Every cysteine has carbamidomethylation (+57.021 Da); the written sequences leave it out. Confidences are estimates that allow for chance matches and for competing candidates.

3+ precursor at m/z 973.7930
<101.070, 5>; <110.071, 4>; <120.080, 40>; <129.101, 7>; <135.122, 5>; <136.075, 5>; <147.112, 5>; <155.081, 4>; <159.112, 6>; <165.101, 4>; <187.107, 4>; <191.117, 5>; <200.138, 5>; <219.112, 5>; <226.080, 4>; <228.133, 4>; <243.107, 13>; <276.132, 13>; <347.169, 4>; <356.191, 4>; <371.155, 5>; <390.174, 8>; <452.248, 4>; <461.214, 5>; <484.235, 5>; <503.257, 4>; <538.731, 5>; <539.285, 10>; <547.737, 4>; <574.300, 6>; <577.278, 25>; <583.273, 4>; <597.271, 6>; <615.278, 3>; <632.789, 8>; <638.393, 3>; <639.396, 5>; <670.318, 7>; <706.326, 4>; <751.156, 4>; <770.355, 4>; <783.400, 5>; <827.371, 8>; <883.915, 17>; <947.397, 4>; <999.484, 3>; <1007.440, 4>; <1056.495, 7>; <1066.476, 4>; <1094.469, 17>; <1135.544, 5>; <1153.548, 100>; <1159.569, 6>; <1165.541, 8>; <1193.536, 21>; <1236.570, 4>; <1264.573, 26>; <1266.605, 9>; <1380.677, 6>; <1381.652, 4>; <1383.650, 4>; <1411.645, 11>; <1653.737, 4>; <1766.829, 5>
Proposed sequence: SVEERDSGSFVAFQNIPGSELMSSFAK - 99%
Elemental formula: C127H195N33O44S
Calculated monoisotopic mass: 2918.3756 Da
Precursor error: -6.3 ppm
Intensity explained: 86%
Cleavages seen: 15 of 26
Protein match: Lamina-associated polypeptide 2, isoform alpha (TMPO, P42166)
Protein positions: 436-462
Taxon: Homo sapiens
Observed mass: 2918.357 Da
Stretches of unproven order: S1-V2, E3-S9, S19-E20, M22-S23, S24-A26
Peaks accounted for:
<101.070, 5> = Imm-Q; <110.071, 4> = n/a; <120.080, 40> = Imm-F; <129.101, 7> = y1-H2O; <135.122, 5> = n/a; <136.075, 5> = n/a; <147.112, 5> = y1; <155.081, 4> = internal PG; <159.112, 6> = a2; <165.101, 4> = n/a; <187.107, 4> = b2; <191.117, 5> = internal AF-CO; <200.138, 5> = y2-H2O; <219.112, 5> = internal AF; <226.080, 4> = n/a; <228.133, 4> = internal NI; <243.107, 13> = internal QN; <276.132, 13> = internal FQ; <347.169, 4> = internal AFQ; <356.191, 4> = internal QNI; <371.155, 5> = internal PGSE; <390.174, 8> = internal FQN; <452.248, 4> = y4; <461.214, 5> = internal AFQN; <484.235, 5> = internal PGSEL; <503.257, 4> = internal FQNI; <538.731, 5> = b10-H2O++; <539.285, 10> = n/a; <547.737, 4> = b10++; <574.300, 6> = n/a; <577.278, 25> = y11++; <583.273, 4> = n/a; <597.271, 6> = b11++; <615.278, 3> = internal PGSELM; <632.789, 8> = b12++; <638.393, 3> = n/a; <639.396, 5> = n/a; <670.318, 7> = y6; <706.326, 4> = b13++; <751.156, 4> = n/a; <770.355, 4> = b14++; <783.400, 5> = y7; <827.371, 8> = b15++; <883.915, 17> = b16++; <947.397, 4> = b9; <999.484, 3> = y9; <1007.440, 4> = n/a; <1056.495, 7> = y10; <1066.476, 4> = a10; <1094.469, 17> = b10; <1135.544, 5> = y11-H2O; <1153.548, 100> = y11; <1159.569, 6> = n/a; <1165.541, 8> = a11; <1193.536, 21> = b11; <1236.570, 4> = a12; <1264.573, 26> = b12; <1266.605, 9> = n/a; <1380.677, 6> = y13; <1381.652, 4> = n/a; <1383.650, 4> = a13; <1411.645, 11> = b13; <1653.737, 4> = b15; <1766.829, 5> = b16

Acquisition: The sample was obtained from Homo sapiens. The digest was prepared with trypsin. Precursor fragmentation: HCD.